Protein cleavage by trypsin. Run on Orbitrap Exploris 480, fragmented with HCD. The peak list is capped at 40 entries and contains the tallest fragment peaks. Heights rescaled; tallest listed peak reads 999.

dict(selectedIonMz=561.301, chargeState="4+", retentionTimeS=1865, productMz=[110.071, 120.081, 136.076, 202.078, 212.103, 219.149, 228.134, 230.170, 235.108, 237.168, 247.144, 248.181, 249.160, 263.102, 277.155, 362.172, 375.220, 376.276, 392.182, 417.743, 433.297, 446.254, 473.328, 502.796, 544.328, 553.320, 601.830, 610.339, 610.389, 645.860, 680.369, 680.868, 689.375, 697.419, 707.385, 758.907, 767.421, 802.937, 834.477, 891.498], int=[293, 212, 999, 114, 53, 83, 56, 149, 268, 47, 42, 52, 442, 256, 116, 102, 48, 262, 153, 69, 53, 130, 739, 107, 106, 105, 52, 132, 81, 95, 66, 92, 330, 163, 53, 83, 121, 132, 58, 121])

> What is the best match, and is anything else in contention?
YLDFVAGVSANTLGHSHPK[+229.1629] (confidence 0.99)

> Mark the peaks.
136.076	imm(Y)
473.328	y(2)
249.160	a(2)
689.375	y(11)(2+)
110.071	imm(H)
235.108	DF-CO internal
376.276	y(1)
263.102	DF internal
120.081	imm(F)
697.419	y(4)
392.182	b(3)
230.170	whole tag
610.339	y(9)(2+)
802.937	y(14)(2+)
446.254	y(6)(2+)
891.498	y(6)
767.421	y(13)(2+)
277.155	b(2)
502.796	y(7)(2+)
553.320	y(8)(2+)
362.172	DFV internal
645.860	y(10)(2+)
680.868	y(11)-NH3(2+)
219.149	FV-CO internal
758.907	y(13)-NH3(2+)
610.389	y(3)
417.743	y(5)(2+)
680.369	y(11)-H2O(2+)
834.477	y(5)
228.134	VAG internal
601.830	y(9)-NH3(2+)
237.168	y(2)(2+)
247.144	FV internal